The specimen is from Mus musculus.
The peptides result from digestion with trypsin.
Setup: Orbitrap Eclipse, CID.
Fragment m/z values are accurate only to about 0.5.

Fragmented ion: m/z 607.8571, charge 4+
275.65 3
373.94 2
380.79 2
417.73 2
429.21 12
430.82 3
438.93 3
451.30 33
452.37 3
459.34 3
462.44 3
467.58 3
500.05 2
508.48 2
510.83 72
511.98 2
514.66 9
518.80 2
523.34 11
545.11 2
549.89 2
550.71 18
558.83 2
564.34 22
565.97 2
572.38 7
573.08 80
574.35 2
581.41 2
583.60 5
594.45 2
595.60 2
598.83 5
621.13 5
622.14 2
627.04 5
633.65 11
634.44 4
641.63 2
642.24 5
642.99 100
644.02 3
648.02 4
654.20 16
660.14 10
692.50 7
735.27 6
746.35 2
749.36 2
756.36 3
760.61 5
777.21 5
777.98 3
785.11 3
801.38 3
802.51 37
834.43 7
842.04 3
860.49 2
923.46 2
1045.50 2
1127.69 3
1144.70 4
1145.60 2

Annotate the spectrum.
y1 +K[TMTpro]: 451.30
y2 +V: 550.71
y4 +PL: 760.61
y10 2+: 642.99
y11 2+ +V: 692.50
y13 2+ +GQ: 785.11
y14 2+ +N: 842.04
b3 +[TMTpro]-TLN: 633.65
b5 +IN: 860.49
b7 2+ +GQ: 523.34
b8 +V: 1144.70
b8 2+: 573.08
b8-NH3: 1127.69
y1 isotope: 452.37
b8 isotope: 1145.60

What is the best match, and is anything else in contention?
[TMTpro]-TLNINGQVPTGDGPPLVK[TMTpro] (99%)

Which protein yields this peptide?
Protein 4.1 (Epb41, P48193), residues 710 to 727.

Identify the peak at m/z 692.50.
The ion y11 2+ gives the peak at m/z 692.50; it corresponds to the last 11 residues (VPTGDGPPLVK), charge 2+.